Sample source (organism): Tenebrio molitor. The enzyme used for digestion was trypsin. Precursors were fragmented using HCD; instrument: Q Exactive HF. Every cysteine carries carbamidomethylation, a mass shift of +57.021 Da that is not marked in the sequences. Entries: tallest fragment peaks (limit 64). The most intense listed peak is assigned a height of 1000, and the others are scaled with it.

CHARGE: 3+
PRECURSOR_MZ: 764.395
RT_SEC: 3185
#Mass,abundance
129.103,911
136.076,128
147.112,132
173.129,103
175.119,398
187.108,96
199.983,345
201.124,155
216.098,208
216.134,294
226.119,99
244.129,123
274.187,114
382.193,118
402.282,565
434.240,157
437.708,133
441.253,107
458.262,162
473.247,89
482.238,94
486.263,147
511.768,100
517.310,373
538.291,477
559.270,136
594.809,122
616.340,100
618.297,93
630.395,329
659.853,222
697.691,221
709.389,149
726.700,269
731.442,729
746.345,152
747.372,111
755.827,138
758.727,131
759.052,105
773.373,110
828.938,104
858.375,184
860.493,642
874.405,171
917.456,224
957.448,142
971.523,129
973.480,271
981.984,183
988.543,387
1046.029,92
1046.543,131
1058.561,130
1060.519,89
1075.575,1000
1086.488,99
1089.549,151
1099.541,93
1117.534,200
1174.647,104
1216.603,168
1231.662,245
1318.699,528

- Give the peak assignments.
  y(1) 175.119 | y(2) 274.187 | y(3) 402.282 | y(4) 517.310 | y(5) 630.395 | y(6) 731.442 | y(7) 860.493 | y(8) 988.543 | y(9) 1075.575 | y(9)(2+) 538.291 | y(10) 1174.647 | y(11) 1231.662 | y(11)(2+) 616.340 | y(12) 1318.699 | y(12)(2+) 659.853 | y(13)(2+) 709.389 | y(16)(2+) 917.456 | y(17)(2+) 981.984 | y(18)(2+) 1046.029 | y(18)(3+) 697.691 | y(19)(2+) 1089.549 | y(19)(3+) 726.700 | b(2) 201.124 | b(4) 458.262 | b(5) 618.297 | b(6) 746.345 | b(7) 874.405 | b(7)(2+) 437.708 | b(8) 973.480 | b(9) 1060.519 | b(10) 1117.534 | b(10)(2+) 559.270 | b(11) 1216.603 | y(8)-NH3 971.523 | y(8)-NH3(2+) 486.263 | y(9)-NH3 1058.561 | y(15)-NH3(2+) 828.938 | a(2) 173.129 | precursor-NH3(3+) 758.727 | int(VS) 187.108 | int(SQ) 216.098 | int(SK) 216.134 | int(DK) 244.129

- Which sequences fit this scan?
  ISKECQQVSGVSQETIDKVR - high